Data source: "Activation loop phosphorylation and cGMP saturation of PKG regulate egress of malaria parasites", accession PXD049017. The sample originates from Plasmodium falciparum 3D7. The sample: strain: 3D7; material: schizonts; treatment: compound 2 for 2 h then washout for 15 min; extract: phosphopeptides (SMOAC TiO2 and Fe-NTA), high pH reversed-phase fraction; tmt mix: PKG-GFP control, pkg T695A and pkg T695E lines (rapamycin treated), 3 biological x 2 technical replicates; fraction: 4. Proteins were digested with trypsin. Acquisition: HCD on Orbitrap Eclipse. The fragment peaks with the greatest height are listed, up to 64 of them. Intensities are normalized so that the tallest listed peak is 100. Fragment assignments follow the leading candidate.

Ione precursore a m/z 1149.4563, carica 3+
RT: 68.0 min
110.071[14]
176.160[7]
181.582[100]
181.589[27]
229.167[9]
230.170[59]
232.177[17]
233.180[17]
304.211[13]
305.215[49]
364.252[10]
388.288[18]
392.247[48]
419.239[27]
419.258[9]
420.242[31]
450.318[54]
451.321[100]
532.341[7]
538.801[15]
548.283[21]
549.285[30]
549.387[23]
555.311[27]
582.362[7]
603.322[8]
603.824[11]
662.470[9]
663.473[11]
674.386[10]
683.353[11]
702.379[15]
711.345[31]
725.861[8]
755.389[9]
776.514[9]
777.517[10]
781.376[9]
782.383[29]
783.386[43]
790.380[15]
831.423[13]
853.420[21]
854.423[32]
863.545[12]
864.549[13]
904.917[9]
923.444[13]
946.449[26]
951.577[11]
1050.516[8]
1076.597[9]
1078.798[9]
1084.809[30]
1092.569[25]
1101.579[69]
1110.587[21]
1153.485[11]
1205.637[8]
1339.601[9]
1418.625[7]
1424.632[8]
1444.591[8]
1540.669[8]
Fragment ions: 110.071 Imm-H | 305.215 intact tag | 364.252 a1 | 392.247 b1 | 451.321 y1 | 538.801 y6++ | 555.311 b2 | 582.362 y2 | 603.322 y7++ | 603.824 y7++ isotope | 674.386 a3 | 702.379 b3 | 831.423 b4 | 946.449 b5 | 1076.597 y6 | 1205.637 y7
Hits:
  (tmtpro)-SYFEDS(ph)ES(ph)DDNDEEDEHRNSMK(tmtpro), probable
Mods: a TMTpro tag on the N-terminus, phosphorylation on S6, phosphorylation on S8 and a TMTpro tag on K22 | Cleavages seen: 9 of 21 | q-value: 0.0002 | From protein: Splicing factor 3B subunit 2, putative (PF3D7_1461600, Q8IKL7) | Residues: 109-130 | Neutral mass: 3445.347 Da | Order not fixed by the main ion series: S6-D15, H17-S20